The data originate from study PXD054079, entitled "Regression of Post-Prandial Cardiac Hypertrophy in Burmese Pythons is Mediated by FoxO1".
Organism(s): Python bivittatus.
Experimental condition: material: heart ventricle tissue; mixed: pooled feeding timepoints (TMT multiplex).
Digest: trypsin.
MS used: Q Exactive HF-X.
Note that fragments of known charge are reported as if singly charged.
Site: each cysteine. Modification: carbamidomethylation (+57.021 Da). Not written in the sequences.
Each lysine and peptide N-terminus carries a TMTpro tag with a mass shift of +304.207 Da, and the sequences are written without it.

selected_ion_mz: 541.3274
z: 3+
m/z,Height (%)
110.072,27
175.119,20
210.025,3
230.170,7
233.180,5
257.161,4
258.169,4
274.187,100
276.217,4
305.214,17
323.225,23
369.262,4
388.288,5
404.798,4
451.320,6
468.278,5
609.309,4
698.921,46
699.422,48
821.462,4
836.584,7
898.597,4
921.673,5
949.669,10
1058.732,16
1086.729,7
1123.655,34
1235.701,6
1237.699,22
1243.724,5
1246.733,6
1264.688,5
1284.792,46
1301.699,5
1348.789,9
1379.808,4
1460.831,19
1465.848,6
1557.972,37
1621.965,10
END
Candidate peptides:
- KVIHM(ox)DVR [very high]
Elemental formula: C59[13C]14H126N16[15N]4O18S
Protein's organism: Python bivittatus
Residues the ladder does not order: M5-D6
Ion assignments:
274.187 y2
1284.792 b6-64
110.072 imm H
175.119 y1
305.214 cleaved tag
1058.732 a4
949.669 b3
1621.965 precursor
1348.789 b6
1086.729 b4
836.584 b2
921.673 a3
609.309 y5-64
369.262 b1(2+)
821.462 y7-64
257.161 y2-17